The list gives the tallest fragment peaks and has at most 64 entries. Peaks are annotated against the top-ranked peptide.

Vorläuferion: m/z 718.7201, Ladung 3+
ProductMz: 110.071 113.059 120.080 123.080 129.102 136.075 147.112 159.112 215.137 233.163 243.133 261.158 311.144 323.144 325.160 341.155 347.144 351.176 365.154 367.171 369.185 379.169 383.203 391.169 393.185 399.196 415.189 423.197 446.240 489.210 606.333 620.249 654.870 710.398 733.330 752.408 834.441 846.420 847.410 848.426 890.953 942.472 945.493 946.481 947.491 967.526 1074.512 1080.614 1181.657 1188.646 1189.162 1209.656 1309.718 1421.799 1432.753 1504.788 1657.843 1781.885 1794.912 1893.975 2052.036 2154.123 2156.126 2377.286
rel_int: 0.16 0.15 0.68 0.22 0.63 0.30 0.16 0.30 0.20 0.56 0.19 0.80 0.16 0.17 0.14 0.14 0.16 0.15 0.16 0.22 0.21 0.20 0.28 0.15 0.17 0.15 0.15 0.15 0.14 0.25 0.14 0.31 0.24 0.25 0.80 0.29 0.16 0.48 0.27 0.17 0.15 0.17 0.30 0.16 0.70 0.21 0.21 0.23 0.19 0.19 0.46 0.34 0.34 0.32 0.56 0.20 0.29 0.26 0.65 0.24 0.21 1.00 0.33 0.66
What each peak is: nothing assigned
Putative peptide: unidentified

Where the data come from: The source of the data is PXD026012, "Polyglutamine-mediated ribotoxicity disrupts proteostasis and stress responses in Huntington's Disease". The study covers Homo sapiens and Mus musculus. Recorded for this sample: method: HCD, Orbitrap MS/MS peak list (MaxQuant). Digestion enzyme: trypsin. Multiply charged fragments may be listed at their singly charged m/z, since the data were charge-deconvoluted.